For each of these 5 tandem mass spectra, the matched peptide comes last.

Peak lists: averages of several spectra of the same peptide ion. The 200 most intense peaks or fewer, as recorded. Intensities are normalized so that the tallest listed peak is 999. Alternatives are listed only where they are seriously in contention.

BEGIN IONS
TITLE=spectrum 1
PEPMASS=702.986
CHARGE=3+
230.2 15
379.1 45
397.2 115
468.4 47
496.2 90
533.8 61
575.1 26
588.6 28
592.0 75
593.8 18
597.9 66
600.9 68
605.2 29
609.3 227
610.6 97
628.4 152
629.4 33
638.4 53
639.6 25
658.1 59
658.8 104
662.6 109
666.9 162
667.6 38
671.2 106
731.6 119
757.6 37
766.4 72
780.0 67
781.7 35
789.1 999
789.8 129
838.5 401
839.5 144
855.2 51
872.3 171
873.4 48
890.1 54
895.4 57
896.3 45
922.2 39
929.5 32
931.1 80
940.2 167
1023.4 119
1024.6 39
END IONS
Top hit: QTTTVDEDGHQEQTTSTTK
Estimated confidence: near certain
Taxon: Schizosaccharomyces pombe
Order not fixed by the main ion series: Q1-T2, G9-H10, T14-K19
Ions assigned: 230.2: b2, 609.3: y11^2+, 628.4: b6-H2O, 629.4: b6-H2O M+1, 638.4: y6, 639.6: y6 M+1, 666.9: y12^2+, 671.2: b12^2+, 731.6: y13^2+, 766.4: y7, 789.1: y14^2+, 838.5: y15^2+, 872.3: b8-H2O, 895.4: y8, 1023.4: y9, 1024.6: y9 M+1

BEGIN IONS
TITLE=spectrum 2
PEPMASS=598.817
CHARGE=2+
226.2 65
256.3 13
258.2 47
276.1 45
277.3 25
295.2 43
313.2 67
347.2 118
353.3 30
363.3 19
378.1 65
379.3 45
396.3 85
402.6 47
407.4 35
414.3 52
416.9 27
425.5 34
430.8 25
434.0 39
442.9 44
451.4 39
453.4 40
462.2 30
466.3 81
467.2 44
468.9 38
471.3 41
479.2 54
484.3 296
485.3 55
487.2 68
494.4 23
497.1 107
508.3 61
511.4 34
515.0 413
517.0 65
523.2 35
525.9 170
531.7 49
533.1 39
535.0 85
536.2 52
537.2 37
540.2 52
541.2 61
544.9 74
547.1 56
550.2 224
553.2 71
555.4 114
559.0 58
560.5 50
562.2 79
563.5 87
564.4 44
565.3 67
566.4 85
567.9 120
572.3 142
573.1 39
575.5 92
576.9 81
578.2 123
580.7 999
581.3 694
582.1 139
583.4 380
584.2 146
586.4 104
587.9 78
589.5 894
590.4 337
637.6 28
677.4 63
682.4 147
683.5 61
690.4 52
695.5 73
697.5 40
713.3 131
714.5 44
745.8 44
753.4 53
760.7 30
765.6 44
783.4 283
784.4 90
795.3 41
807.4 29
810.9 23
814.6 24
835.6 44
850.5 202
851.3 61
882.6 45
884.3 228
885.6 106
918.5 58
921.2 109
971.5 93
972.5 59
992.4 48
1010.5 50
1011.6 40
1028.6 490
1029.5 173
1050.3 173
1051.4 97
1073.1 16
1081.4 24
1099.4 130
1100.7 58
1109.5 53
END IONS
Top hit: PAGSTTVVHAEK
Estimated confidence: near certain
Taxon: Schizosaccharomyces pombe
Order not fixed by the main ion series: none
Ions assigned: 226.2: b3, 276.1: y2, 295.2: b4-H2O, 313.2: b4, 347.2: y3, 396.3: b5-H2O, 414.3: b5, 466.3: y4-H2O, 484.3: y4, 485.3: y4 M+1, 497.1: b6-H2O, 515.0: y10^2+ or b6, 525.9: b11^2+, 550.2: y11^2+, 565.3: y5-H2O, 583.4: y5, 589.5: prec-H2O^2+, 682.4: y6, 683.5: y6 M+1, 713.3: b8, 783.4: y7, 784.4: y7 M+1, 850.5: b9, 884.3: y8, 971.5: y9, 972.5: y9 M+1, 1010.5: y10-H2O, 1028.6: y10, 1029.5: y10 M+1, 1099.4: y11

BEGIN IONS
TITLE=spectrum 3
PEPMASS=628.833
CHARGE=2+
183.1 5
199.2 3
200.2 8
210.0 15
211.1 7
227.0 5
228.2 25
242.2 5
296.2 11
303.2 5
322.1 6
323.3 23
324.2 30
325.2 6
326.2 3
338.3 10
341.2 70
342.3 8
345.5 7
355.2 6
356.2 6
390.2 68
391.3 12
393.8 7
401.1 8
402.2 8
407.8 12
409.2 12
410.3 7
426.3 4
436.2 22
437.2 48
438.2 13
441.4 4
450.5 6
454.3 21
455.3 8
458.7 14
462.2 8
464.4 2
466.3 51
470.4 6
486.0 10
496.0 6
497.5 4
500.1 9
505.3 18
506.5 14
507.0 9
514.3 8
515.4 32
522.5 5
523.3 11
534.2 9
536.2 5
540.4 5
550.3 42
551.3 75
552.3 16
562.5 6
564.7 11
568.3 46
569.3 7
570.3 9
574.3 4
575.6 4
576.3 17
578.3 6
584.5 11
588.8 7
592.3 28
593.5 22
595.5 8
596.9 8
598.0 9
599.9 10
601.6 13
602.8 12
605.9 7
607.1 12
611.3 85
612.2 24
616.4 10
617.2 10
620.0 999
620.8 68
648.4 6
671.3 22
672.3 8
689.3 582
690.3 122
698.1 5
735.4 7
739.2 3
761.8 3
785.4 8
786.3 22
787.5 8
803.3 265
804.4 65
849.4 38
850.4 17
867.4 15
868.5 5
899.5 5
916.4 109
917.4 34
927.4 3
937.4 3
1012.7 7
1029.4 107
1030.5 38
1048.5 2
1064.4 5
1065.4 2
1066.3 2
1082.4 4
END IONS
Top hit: QVILNPSDSQR
Estimated confidence: near certain
Taxon: Schizosaccharomyces pombe
Order not fixed by the main ion series: Q1-V2, S7-D8, S9-R11
Ions assigned: 228.2: b2, 323.3: b3-H2O, 324.2: b3-NH3, 341.2: b3, 390.2: y3, 391.3: y3 M+1, 436.2: b4-H2O, 437.2: b4-NH3, 438.2: b4-NH3 M+1, 454.3: b4, 455.3: b4 M+1, 515.4: y9^2+, 550.3: b5-H2O, 551.3: b5-NH3, 552.3: b5-NH3 M+1, 568.3: b5, 569.3: b5 M+1, 592.3: y5, 620.0: prec-H2O^2+, 671.3: y6-H2O, 689.3: y6, 690.3: y6 M+1, 786.3: y7-NH3, 803.3: y7, 804.4: y7 M+1, 849.4: b8-H2O, 916.4: y8, 917.4: y8 M+1, 1029.4: y9, 1030.5: y9 M+1

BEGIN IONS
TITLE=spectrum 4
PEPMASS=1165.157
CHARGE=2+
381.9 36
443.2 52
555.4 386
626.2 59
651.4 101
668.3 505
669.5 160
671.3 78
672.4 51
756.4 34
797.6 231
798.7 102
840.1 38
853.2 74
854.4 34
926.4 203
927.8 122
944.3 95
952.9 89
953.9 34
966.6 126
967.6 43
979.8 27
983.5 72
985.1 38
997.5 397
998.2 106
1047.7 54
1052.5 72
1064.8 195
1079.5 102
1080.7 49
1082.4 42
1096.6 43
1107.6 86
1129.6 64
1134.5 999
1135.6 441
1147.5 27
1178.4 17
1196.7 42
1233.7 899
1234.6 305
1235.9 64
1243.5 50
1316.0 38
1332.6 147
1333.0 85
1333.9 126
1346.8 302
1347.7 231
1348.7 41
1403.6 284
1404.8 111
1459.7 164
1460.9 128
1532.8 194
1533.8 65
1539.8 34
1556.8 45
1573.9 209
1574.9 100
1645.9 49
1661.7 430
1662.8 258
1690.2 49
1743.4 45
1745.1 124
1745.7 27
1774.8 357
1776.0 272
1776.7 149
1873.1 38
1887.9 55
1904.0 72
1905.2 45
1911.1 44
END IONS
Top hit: LAQIC[Carbamidomethyl]GLNLIVHAEELPGLIR
Estimated confidence: near certain
Taxon: Schizosaccharomyces pombe
Order not fixed by the main ion series: L1-I4, C5-L7, P17-R21
Ions assigned: 555.4: y5, 626.2: b6-NH3, 651.4: y6-NH3, 668.3: y6, 756.4: b7, 797.6: y7, 798.7: y7 M+1, 853.2: b8-NH3, 926.4: y8, 952.9: y17^2+, 966.6: b9-NH3, 967.6: b9-NH3 M+1, 983.5: b9, 997.5: y9, 1079.5: b10-NH3, 1080.7: b10-NH3 M+1, 1096.6: b10, 1134.5: y10, 1135.6: y10 M+1, 1178.4: b11-NH3, 1233.7: y11, 1234.6: y11 M+1, 1332.6: b12, 1346.8: y12, 1347.7: y12 M+1, 1403.6: b13, 1459.7: y13, 1532.8: b14, 1533.8: b14 M+1, 1556.8: y14-NH3, 1573.9: y14, 1574.9: y14 M+1, 1661.7: b15, 1662.8: b15 M+1, 1774.8: b16, 1776.0: b16 M+1, 1904.0: y17, 1905.2: y17 M+1

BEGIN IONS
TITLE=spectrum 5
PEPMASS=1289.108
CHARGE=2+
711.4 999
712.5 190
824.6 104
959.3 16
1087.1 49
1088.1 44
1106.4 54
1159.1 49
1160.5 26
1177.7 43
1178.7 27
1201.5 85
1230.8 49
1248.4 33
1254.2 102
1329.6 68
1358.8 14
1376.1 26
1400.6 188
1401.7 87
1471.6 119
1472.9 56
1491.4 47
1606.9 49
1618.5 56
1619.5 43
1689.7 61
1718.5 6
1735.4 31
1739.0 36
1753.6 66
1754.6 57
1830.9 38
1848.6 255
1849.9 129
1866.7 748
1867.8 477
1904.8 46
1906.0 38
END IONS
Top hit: SC[Carbamidomethyl]VAAAIGSAAFAAQDDFIPYFER
Estimated confidence: very likely
Taxon: Schizosaccharomyces pombe
Order not fixed by the main ion series: S1-I7, G8-A10, D17-F18, P20-R24
Ions assigned: 711.4: y5, 712.5: y5 M+1, 824.6: y6, 959.3: b11, 1106.4: b12, 1160.5: b13-NH3, 1177.7: b13, 1178.7: b13 M+1, 1201.5: y9, 1248.4: b14, 1329.6: y10, 1400.6: y11, 1401.7: y11 M+1, 1471.6: y12, 1491.4: b16, 1618.5: y13, 1619.5: y13 M+1, 1689.7: y14, 1753.6: b18, 1754.6: b18 M+1, 1830.9: y16-NH3, 1848.6: b19-H2O, 1849.9: b19-NH3, 1866.7: b19, 1867.8: b19 M+1, 1904.8: y17, 1906.0: y17 M+1

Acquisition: Sample source (organism): Schizosaccharomyces pombe. Dissociation method: CID. Expect fragment mass errors of up to 0.5 m/z.